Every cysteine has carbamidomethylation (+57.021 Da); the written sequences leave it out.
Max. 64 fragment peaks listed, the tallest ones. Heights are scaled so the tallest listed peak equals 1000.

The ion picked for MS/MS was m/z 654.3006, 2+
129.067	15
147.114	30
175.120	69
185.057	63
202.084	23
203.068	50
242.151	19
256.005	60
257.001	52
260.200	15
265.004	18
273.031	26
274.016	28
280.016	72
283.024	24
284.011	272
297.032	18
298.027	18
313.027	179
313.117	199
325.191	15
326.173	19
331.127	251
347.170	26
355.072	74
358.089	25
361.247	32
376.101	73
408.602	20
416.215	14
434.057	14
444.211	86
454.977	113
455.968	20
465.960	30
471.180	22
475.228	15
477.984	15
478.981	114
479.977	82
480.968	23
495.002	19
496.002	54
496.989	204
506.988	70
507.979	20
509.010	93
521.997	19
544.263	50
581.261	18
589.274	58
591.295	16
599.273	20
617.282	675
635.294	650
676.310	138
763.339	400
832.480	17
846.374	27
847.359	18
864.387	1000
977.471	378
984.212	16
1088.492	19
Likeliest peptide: DSQITSSNQGDR (very high)
Modified residues: none | Elemental formula: C49H82N18O24 | Explained intensity: 46% | Cleavages seen: 9 of 11 | Source protein: Neuropilin-1 (NRP1, O14786) | Position in protein: 444-455 | Taxon: Homo sapiens | Neutral mass: 1306.587 Da
Ions assigned:
175.120  y1
185.057  b2-H2O
202.084  internal SN
203.068  b2
242.151  internal QI
313.117  b3-H2O
331.127  b3
347.170  y3
416.215  a4
444.211  b4
475.228  y4
544.263  y10-H2O^2
589.274  y5
676.310  y6
763.339  y7
846.374  y8-H2O
847.359  y8-NH3
864.387  y8
977.471  y9

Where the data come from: Taxon: Homo sapiens. Acquired with HCD fragmentation.